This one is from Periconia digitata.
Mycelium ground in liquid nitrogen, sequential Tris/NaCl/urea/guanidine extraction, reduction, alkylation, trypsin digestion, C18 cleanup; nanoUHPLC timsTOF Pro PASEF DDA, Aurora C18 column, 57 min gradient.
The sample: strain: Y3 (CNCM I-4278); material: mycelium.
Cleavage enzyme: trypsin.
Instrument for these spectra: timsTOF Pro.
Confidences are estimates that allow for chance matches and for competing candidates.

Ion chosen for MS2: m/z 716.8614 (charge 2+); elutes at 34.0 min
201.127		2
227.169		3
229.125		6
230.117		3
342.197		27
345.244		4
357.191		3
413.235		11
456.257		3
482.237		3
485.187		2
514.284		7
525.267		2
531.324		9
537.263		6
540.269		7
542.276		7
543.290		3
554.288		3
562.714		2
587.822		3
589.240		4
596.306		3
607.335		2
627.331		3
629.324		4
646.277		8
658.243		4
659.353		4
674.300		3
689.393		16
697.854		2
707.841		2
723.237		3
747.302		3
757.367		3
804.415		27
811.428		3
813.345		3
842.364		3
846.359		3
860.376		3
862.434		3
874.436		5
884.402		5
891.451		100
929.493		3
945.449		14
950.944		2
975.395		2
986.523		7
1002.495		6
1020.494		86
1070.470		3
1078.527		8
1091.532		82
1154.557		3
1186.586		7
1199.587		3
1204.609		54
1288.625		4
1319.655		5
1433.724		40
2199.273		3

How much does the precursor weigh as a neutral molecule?
First m/z − 1.00728, then × 2: 1431.708 Da.

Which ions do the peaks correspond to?
345.244 is y3 +VVK | 531.324 is y4 +W | 689.393 is y6 +SA | 804.415 is y7 +D | 891.451 is y8 +S | 1020.494 is y9 +E | 1091.532 is y10 +A | 1204.609 is y11 +L | 659.353 is y12++ +I | 342.197 is b3 +DIL | 413.235 is b4 +A | 542.276 is b5 +E | 874.436 is y8-NH3 | 1002.495 is y9-H2O | 537.263 is y10-H2O++ | 1186.586 is y11-H2O | 813.345 is b8-H2O | 884.402 is b9-H2O | 1070.470 is b10-H2O | 514.284 is a5 | 357.191 is int. AWV | 456.257 is int. AWVV

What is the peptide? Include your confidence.
DILAESDSAWVVK - secure